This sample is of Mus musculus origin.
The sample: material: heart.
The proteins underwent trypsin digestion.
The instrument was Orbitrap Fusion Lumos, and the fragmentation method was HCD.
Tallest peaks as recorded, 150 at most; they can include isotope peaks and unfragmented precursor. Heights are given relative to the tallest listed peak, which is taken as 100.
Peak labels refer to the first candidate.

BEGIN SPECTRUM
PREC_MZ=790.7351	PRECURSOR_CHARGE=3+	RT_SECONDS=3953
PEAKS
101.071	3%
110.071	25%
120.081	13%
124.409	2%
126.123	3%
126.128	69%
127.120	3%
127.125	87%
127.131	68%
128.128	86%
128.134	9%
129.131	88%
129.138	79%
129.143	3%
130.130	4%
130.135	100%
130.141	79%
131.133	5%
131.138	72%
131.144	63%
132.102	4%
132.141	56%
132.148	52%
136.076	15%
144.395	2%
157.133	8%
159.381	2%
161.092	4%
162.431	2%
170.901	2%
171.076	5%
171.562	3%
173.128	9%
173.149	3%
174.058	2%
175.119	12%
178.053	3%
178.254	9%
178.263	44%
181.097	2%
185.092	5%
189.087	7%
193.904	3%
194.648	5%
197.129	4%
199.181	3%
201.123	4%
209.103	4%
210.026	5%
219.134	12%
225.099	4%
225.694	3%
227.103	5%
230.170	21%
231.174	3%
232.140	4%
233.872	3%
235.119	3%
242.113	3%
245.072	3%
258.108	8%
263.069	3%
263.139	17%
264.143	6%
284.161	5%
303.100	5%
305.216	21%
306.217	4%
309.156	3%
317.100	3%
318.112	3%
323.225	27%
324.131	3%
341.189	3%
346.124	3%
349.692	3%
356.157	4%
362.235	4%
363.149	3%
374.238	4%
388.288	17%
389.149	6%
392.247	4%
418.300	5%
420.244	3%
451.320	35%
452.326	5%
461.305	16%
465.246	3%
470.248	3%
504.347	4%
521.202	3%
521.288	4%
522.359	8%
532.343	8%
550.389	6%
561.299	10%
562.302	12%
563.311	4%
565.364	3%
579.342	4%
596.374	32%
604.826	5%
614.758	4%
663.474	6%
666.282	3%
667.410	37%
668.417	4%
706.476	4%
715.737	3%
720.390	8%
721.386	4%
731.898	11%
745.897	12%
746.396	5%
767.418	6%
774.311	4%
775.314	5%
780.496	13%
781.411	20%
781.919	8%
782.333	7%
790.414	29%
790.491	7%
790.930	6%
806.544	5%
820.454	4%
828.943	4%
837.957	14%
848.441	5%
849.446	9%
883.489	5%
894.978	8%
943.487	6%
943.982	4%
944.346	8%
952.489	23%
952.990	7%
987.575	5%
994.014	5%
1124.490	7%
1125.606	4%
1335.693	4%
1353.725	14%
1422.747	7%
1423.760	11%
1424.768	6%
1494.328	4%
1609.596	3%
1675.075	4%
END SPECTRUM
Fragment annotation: 219.134 y_2 +SI, 596.374 b_2 +YK[+304.2071], 667.410 b_3 +A, 780.496 b_4 +I, 1125.606 b_7 +SEE, 1353.725 b_9 +LD, 745.897 b_10 2+ +H, 781.411 b_11 2+ +A, 837.957 b_12 2+ +L, 894.978 b_13 2+ +N, 952.489 b_14 2+ +D, 201.123 y_2-H2O, 579.342 b_2-NH3, 943.487 b_14-H2O 2+, 324.131 int. DHA, 346.124 int. SEE, 110.071 imm(H), 136.076 imm(Y), 305.216 intact tag, 126.123 reporter ion, 126.128 reporter ion, 127.120 reporter ion, 127.125 reporter ion, 127.131 reporter ion, 128.128 reporter ion, 128.134 reporter ion, 129.131 reporter ion, 129.138 reporter ion, 129.143 reporter ion, 130.130 reporter ion, 130.135 reporter ion, 130.141 reporter ion, 131.133 reporter ion, 131.138 reporter ion, 131.144 reporter ion, 132.141 reporter ion, 132.148 reporter ion, 306.217 intact tag isotope, 668.417 b_3 isotope, 746.396 b_10 2+ isotope, 781.919 b_11 2+ isotope, 943.982 b_14-H2O 2+ isotope, 952.990 b_14 2+ isotope
ID: YK[+304.2071]AISEELDHALNDM[+15.9949]TSI (almost certain)
Chemical formula: C96[13C]7H165N23[15N]2O36S | Explained intensity: 64% | Bond coverage: 11 of 17 | Organism: Mus musculus | Measured neutral mass: 2369.183 Da